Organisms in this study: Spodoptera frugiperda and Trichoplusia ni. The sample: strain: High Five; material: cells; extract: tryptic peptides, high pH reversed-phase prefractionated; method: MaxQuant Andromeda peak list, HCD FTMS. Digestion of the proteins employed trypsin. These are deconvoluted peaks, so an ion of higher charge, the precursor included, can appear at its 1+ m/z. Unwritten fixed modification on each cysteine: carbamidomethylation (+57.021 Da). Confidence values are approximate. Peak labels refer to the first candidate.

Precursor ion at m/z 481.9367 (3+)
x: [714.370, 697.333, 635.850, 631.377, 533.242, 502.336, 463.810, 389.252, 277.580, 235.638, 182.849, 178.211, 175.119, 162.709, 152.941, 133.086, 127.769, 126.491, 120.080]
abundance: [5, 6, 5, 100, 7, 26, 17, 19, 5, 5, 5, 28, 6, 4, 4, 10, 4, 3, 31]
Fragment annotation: 175.119 (y(1) +R), 389.252 (y(3) +IT), 502.336 (y(4) +I), 631.377 (y(5) +E), 714.370 (b(7)), 697.333 (b(7)-NH3), 120.080 (imm F)
Putative peptide: NGPLANFVEIITR, 90%
Modified residues: none
Formula: C65H106N18O19
Monoisotopic mass: 1442.7882 Da
Explained intensity: 67%
Protein: Sortilin-related receptor (LOC113495973, A0A7E5VR08)
Position in protein: 2052-2064
Protein's organism: Trichoplusia ni
Precursor neutral mass: 1442.788 Da
Order not shown by the fragments: N1-F7, I11-T12